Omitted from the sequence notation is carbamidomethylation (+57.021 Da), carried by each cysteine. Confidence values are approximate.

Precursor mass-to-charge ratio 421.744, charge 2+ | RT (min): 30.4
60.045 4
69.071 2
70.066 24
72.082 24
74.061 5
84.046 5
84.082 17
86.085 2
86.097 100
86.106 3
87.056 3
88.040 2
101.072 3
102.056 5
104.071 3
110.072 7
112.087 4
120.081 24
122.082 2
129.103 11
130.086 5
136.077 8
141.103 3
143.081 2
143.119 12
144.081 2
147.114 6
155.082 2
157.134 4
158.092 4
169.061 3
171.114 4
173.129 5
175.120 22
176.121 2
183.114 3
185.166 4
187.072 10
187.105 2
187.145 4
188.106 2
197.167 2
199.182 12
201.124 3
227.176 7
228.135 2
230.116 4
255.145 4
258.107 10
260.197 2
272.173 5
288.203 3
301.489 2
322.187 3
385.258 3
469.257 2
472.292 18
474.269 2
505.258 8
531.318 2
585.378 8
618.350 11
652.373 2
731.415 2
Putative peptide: EQLSIPR - 0.95
Calculated mass: 841.4658 Da | Share of listed intensity explained: 50% | Protein match: Isoform 3 of Mediator of RNA polymerase II transcription subunit 27 (MED27, Q6P2C8-4) | Protein's organism: Homo sapiens | Residues whose order the peaks leave open: E1-Q2
Assignments: 86.10 [imm. L/I]; 70.07 [imm. P]; 175.12 [y1]; 472.29 [y4]; 258.11 [b2]; 585.38 [y5]; 84.05 [imm. E-H2O]; 272.17 [y2]; 173.13 [int. LS-CO]; 102.06 [a1]; 255.15 [y2-NH3]; 230.12 [a2]; 60.05 [imm. S]; 112.09 [imm. R-NH3]; 158.09 [y1-NH3]; 201.12 [int. LS]; 101.07 [imm. Q]; 385.26 [y3]; 183.11 [int. LS-H2O]; 228.14 [y4-NH3++]

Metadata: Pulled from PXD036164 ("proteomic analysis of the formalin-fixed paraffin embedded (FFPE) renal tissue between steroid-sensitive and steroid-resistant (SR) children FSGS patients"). Organism(s): Homo sapiens. Sample conditions: material: kidney biopsy, formalin-fixed paraffin-embedded; clinical group: focal segmental glomerulosclerosis (children). The enzyme used for digestion was trypsin. Spectra were recorded on Q Exactive HF using HCD fragmentation.